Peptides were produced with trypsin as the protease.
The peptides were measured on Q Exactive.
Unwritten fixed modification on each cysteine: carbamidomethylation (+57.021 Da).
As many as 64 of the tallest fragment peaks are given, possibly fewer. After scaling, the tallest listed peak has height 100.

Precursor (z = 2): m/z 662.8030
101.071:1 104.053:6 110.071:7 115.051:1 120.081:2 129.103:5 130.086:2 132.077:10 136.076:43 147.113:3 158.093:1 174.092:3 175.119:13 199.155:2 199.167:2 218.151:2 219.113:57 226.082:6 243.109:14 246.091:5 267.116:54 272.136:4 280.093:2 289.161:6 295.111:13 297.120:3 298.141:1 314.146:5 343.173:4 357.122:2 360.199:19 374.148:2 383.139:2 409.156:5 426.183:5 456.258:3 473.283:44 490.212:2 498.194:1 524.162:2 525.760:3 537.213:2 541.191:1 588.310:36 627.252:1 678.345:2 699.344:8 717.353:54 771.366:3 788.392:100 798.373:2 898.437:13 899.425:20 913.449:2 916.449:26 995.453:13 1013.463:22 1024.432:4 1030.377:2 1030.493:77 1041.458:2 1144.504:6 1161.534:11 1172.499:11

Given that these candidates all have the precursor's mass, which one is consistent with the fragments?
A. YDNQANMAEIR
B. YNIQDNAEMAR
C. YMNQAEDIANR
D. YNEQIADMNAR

Option C: YMNQAEDIANR.

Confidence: very strong
Assigned peaks: 101.07 = Q immonium | 104.05 = M immonium | 136.08 = Y immonium | 158.09 = y1-17 | 175.12 = y1 | 243.11 = internal NQ | 246.09 = internal MN | 267.12 = a2 | 272.14 = y2-17 | 289.16 = y2 | 295.11 = b2 | 314.15 = internal NQA | 343.17 = y3-17 | 360.20 = y3 | 374.15 = internal MNQ | 409.16 = b3 | 456.26 = y4-17 | 473.28 = y4 | 537.21 = b4 | 588.31 = y5 | 699.34 = y6-18 | 717.35 = y6 | 771.37 = y7-17 | 788.39 = y7 | 898.44 = y8-18 | 899.43 = y8-17 | 916.45 = y8 | 1013.46 = y9-17 | 1030.49 = y9 | 1144.50 = y10-17 | 1161.53 = y10